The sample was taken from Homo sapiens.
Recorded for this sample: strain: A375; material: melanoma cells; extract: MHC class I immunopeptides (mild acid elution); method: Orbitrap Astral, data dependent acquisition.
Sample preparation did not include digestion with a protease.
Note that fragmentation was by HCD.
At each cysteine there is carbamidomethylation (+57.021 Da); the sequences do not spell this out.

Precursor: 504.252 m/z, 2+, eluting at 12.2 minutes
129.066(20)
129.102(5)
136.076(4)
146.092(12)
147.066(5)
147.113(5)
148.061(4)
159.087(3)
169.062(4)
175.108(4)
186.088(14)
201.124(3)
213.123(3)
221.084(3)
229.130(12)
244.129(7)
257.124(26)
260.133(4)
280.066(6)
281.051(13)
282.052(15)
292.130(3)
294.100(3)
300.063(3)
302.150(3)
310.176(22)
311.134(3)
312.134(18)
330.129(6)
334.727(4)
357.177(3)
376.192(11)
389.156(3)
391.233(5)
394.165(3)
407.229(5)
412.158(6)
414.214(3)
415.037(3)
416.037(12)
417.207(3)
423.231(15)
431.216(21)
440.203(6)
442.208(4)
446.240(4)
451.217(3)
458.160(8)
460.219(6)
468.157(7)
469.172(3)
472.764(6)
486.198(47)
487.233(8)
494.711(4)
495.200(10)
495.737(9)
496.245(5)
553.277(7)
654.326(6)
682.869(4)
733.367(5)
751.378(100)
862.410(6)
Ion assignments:
ion	m/z
b2	129.07
y1-18	129.10
imm. Y	136.08
y1	147.11
GQ internal	186.09
a3	229.13
b3	257.12
y2	310.18
y6(2+)	376.19
y7-18(2+)	431.22
PTGW internal	442.21
y8-17(2+)	460.22
parent-17(2+)	495.74
parent-17(2+) isotope	496.25
y4	553.28
y5	654.33
y6-18	733.37
y6	751.38
y7-17	862.41
Matches:
1. AGQPTGWYK (prob. 0.99)
PTMs: none
Molecular formula: C47H66N12O13
Theoretical neutral mass: 1006.4872 Da
Bond coverage: 6 of 8
Order not shown by the fragments: A1-G2, G6-W7